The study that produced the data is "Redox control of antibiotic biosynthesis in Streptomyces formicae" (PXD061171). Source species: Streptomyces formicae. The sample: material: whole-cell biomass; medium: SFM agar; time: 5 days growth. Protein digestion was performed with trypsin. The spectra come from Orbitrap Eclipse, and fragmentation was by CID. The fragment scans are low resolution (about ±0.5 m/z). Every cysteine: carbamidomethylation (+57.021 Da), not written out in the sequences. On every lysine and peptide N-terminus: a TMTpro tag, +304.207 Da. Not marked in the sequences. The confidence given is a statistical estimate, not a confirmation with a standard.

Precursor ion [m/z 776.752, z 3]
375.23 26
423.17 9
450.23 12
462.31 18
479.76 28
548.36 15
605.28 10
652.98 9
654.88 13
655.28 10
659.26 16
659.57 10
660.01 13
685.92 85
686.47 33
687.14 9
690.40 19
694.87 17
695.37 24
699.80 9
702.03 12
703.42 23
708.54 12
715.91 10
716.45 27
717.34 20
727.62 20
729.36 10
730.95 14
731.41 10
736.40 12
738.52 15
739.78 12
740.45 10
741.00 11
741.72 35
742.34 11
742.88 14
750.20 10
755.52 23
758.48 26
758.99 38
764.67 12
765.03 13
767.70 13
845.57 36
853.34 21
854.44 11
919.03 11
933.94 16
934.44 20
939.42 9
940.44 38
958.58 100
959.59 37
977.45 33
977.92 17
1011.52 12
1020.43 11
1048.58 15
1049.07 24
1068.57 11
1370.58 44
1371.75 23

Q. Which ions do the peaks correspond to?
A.
375.23,y3 +SLR
462.31,y4 +S
690.40,y6 +DL
853.34,y7 +Y
940.44,y8 +S
1011.52,y9 +A
1370.58,y12 +PDF
685.92,y12²⁺
742.34,y13²⁺ +L
731.41,b4
845.57,b5 +N
958.58,b6 +L
659.57,b9²⁺ +PDF
695.37,b10²⁺ +A
738.52,b11²⁺ +S
934.44,b14²⁺ +YDL
977.45,b15²⁺ +S
729.36,b11-H2O²⁺
1068.57,b17-H2O²⁺
703.42,a4
854.44,y7+i
959.59,b6+i
1371.75,y12+i

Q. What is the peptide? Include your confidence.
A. IAELNLPDFASYDLSSLR
Confidence: 0.99
Alternative assignments: none found